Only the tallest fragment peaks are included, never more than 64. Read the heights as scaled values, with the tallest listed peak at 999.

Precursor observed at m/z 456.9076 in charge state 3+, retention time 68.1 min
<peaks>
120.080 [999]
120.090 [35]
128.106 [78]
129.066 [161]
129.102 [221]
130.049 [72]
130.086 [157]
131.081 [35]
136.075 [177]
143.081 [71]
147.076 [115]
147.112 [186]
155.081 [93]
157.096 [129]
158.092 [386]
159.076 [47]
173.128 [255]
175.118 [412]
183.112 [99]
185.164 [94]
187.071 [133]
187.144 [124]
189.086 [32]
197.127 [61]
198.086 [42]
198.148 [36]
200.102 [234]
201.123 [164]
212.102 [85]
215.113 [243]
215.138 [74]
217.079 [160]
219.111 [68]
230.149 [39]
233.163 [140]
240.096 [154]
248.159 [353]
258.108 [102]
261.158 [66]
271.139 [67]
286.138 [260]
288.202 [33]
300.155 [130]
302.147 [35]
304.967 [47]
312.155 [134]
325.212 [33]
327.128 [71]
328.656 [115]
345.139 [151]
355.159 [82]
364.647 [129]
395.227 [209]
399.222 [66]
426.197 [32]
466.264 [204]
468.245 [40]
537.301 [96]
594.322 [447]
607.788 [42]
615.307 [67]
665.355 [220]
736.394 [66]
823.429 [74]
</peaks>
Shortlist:
- VGEIFSAAGAAFTK	secure, 99%
Mods: none | Molecular formula: C63H97N15O19 | Theoretical neutral mass: 1367.7085 Da | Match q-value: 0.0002 | Protein match: BPTF-associated chromatin complex component 1 (Bacc1, Q9DCT6) | Neutral mass: 1367.701 Da | Residues whose order the peaks leave open: V1-G2
Fragment annotation: 120.08 = Imm-F | 594.32 = y_6 | 248.16 = y_2 | 286.14 = b_3 | 200.10 = internal AAG | 129.10 = a_2 | 665.36 = y_7 | 395.23 = y_3 | 466.26 = y_4 | 147.11 = y_1 | 129.07 = internal AG | 130.09 = y_1-NH3 | 233.16 = internal IF-CO | 187.07 = internal GE | 300.16 = internal GEI | 157.10 = b_2 | 537.30 = y_5 | 823.43 = y_9 | 143.08 = internal AA | 219.11 = internal AF | 271.14 = internal AAGA | 615.31 = b_6-H2O | 261.16 = internal IF | 736.39 = y_8 | 399.22 = b_4 | 159.08 = internal SA | 230.15 = y_2-H2O | 131.08 = internal SA-CO

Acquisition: Species of origin: Mus musculus. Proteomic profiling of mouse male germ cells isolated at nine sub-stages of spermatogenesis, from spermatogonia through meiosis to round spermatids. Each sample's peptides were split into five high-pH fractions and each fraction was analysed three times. Experimental condition: material: male germ cells; fraction: fraction 4. Protein digestion was performed with trypsin. MS2 spectra: HCD, acquired on Q Exactive HF.